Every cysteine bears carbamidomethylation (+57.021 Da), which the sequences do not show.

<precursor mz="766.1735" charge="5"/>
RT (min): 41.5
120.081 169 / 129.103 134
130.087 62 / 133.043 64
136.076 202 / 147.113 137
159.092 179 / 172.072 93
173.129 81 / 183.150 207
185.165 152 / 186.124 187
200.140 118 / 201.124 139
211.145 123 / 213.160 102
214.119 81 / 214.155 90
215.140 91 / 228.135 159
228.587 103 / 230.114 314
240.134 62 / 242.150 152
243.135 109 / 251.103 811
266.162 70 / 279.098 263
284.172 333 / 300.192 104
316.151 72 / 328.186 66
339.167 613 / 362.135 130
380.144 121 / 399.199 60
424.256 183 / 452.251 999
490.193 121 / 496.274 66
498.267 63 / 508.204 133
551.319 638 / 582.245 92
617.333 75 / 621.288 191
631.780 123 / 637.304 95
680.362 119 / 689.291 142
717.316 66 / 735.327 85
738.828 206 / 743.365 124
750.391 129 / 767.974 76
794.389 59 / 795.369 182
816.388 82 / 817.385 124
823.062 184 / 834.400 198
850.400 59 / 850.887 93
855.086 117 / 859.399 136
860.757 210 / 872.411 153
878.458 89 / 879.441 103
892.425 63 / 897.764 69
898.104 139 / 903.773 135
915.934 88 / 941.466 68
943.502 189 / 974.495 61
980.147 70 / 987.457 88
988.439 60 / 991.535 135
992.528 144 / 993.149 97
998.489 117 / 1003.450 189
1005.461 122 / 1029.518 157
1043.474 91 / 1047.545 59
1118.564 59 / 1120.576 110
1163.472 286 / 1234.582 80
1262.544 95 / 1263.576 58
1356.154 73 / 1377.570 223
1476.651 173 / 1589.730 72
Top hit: DYTQINVGNLELSANHNILQIVDVCMESEKDHK
Chance of being right: 99%
Not ruled out: none in contention
PTMs: only the fixed ones | Elemental formula: C162H260N46O57S2 | Calculated mass: 3825.8302 Da | Share of listed intensity explained: 58% | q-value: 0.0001 | Taxon: Homo sapiens | Measured neutral mass: 3825.831 Da | Residues whose order the peaks leave open: D1-Y2, G8-N9, S13-I18, S28-K30
Fragment ions:
129.10: y(1)-H2O
130.09: y(1)-NH3
133.04: C(cam) immonium
136.08: Y immonium
147.11: y(1)
172.07: int(GN)
173.13: int(LS-CO)
185.17: int(IV-CO)
186.12: int(NV-CO)
200.14: int(IN-CO)
201.12: int(LS)
213.16: int(IV)
214.12: int(NV)
214.16: int(QI-CO)
215.14: int(LE-CO)
228.14: int(IN)
230.11: int(TQ)
242.15: int(QI)
243.14: int(LE)
251.10: a(2)
266.16: y(2)-H2O
279.10: b(2)
284.17: y(2)
328.19: int(IVD)
362.14: b(3)-H2O
380.14: b(3)
399.20: y(3)
490.19: b(4)-H2O
508.20: b(4)
582.25: y(9)++
621.29: b(5)
631.78: y(10)++
689.29: y(11)++
717.32: b(6)-H2O
735.33: b(6)
738.83: y(12)++
743.37: y(6)
795.37: y(13)++
816.39: b(7)-H2O
823.06: y(21)+++
834.40: b(7)
850.40: y(14)-H2O++
850.89: y(14)-NH3++
859.40: y(14)++
860.76: y(22)+++
872.41: y(7)
903.77: y(23)+++
915.93: y(15)++
941.47: y(24)+++
987.46: b(9)-H2O
988.44: b(9)-NH3
998.49: y(26)+++
1003.45: y(8)
1005.46: b(9)
1163.47: y(9)
1262.54: y(10)
1377.57: y(11)
1476.65: y(12)
1589.73: y(13)

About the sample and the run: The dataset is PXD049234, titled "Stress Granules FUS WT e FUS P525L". Origin (species): Homo sapiens. The proteins were cleaved with trypsin. MS2 spectra: HCD, acquired on Orbitrap Exploris 480.